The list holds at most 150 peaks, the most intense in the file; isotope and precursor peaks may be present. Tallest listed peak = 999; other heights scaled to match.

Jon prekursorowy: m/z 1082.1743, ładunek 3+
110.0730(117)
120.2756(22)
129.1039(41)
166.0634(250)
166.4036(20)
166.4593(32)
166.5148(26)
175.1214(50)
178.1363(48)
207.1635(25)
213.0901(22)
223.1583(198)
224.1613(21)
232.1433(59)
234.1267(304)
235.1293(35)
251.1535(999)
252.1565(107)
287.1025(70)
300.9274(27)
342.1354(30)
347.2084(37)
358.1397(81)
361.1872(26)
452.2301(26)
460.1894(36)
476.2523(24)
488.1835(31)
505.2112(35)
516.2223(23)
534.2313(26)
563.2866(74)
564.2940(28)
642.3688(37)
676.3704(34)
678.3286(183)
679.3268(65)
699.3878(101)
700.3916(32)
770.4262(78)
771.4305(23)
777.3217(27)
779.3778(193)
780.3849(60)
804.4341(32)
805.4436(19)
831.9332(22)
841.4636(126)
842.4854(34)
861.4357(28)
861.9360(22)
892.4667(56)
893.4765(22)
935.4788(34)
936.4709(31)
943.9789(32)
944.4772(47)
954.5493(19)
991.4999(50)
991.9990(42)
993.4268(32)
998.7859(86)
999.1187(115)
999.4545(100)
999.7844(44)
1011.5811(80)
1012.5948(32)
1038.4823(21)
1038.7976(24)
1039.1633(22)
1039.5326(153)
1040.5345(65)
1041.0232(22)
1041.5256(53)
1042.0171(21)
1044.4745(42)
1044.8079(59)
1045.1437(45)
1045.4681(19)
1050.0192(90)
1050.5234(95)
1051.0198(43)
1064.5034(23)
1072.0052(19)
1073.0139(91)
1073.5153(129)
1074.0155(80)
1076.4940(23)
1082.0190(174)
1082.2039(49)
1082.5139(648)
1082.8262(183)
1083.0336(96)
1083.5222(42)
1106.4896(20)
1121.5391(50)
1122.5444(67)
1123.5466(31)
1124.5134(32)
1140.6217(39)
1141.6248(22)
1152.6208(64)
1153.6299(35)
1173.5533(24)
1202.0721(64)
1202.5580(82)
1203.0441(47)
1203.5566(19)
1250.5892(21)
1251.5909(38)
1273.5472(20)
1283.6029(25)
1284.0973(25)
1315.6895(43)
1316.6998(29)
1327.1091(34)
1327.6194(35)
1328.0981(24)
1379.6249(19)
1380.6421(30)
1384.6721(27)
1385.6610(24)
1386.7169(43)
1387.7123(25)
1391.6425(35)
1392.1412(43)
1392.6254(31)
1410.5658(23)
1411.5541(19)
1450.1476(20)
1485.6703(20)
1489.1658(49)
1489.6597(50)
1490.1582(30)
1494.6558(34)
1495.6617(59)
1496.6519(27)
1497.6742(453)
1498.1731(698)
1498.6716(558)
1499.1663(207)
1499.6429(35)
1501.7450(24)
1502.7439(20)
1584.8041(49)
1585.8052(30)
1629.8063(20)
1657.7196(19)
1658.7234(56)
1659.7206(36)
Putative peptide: LHPDESYGGFC[Carbamidomethyl]PYHGNC[Carbamidomethyl]LEGIAAGPAIEGR - 99%
Modified residues: carbamidomethylation on C11 and carbamidomethylation on C17
Calculated mass: 3243.4502 Da
Share of listed intensity explained: 48%
Cleavages seen: 20 of 29
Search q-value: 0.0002
Source protein: Fructokinase (RAK27_00030, A0AAW9K0W6)
Protein positions: 159-188
Precursor neutral mass: 3243.501 Da
Order not fixed by the main ion series: P3-D4, G9-C11, P12-Y13, G15-L18, P25-I27
Assignments: 110.0730 = H immonium; 175.1214 = y1; 213.0901 = int(PD); 223.1583 = a2; 224.1613 = a2 isotope; 232.1433 = y2; 251.1535 = b2; 252.1565 = b2 isotope; 342.1354 = int(PDE); 361.1872 = y3; 460.1894 = int(C[Carbamidomethyl]LEG); 642.3688 = y6; 699.3878 = y7; 700.3916 = y7 isotope; 770.4262 = y8; 771.4305 = y8 isotope; 841.4636 = y9; 861.4357 = y17++; 861.9360 = y17++ isotope; 954.5493 = y10; 991.4999 = y19++; 991.9990 = y19++ isotope; 998.7859 = y28+++; 999.1187 = y28+++ isotope; 999.4545 = y28+++ 2nd isotope; 999.7844 = y28+++ 3rd isotope; 1011.5811 = y11; 1044.4745 = y29+++; 1044.8079 = y29+++ isotope; 1045.1437 = y29+++ 2nd isotope; 1076.4940 = precursor-NH3+++; 1140.6217 = y12; 1141.6248 = y12 isotope; 1173.5533 = y22++; 1202.0721 = y23++; 1283.6029 = y24++; 1284.0973 = y24++ isotope; 1327.1091 = y25++; 1327.6194 = y25++ isotope; 1391.6425 = y26++; 1392.1412 = y26++ isotope; 1489.1658 = y28-NH3++; 1489.6597 = y28-NH3++ isotope; 1490.1582 = y28-NH3++ 2nd isotope; 1497.6742 = y28++; 1498.1731 = y28++ isotope; 1498.6716 = y28++ 2nd isotope; 1499.1663 = y28++ 3rd isotope; 1584.8041 = y16; 1585.8052 = y16 isotope
Looks chimeric with: DGNAFYDEEGEMQLSETAR [z=2] - 287.1025 = b3; 347.2084 = y3; 358.1397 = b4; 476.2523 = y4; 505.2112 = b5; 563.2866 = y5; 676.3704 = y6; 804.4341 = y7; 935.4788 = y8; 1121.5391 = y10; 1250.5892 = y11; 1379.6249 = y12; 1494.6558 = y13; 1657.7196 = y14

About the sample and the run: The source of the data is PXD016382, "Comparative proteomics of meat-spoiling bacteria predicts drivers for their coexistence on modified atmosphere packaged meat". The peptides come from proteins digested with trypsin. Spectra from Q Exactive HF-X, fragmentation method HCD.